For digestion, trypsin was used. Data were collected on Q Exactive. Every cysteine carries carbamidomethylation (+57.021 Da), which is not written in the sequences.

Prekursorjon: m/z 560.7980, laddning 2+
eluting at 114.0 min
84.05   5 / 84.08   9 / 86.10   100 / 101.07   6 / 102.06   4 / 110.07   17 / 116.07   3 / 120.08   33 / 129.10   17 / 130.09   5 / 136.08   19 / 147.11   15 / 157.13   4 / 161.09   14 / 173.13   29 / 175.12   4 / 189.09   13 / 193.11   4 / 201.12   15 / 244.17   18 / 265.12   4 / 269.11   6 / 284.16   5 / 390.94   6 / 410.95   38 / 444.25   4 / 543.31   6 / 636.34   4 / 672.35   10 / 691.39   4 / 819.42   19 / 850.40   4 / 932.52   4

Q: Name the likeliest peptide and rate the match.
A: TSLFEVEAPK
Assignment confidence: 99%

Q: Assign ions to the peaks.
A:
y1: 147.11
y2: 244.17
y4: 444.25
y5: 543.31
y6: 672.35
y7: 819.42
y8: 932.52
b2: 189.09
y1-H2O: 129.10
y1-NH3: 130.09
b3-H2O: 284.16
a2: 161.09
int. SL-CO: 173.13
int. SL: 201.12
imm. E-H2O: 84.05
imm. K-NH3: 84.08
imm. L/I: 86.10
imm. E: 102.06
imm. F: 120.08

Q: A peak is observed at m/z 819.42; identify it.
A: That's y7 at m/z 819.42, in other words the last 7 residues (FEVEAPK), charge 1+.

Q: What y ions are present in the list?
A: y1, y2, y4, y5, y6, y7 and y8.

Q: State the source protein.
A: NADH dehydrogenase (THAPSDRAFT_26002, B8C704, Thalassiosira pseudonana), residues 230 to 239.

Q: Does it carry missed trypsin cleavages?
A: Zero missed sites.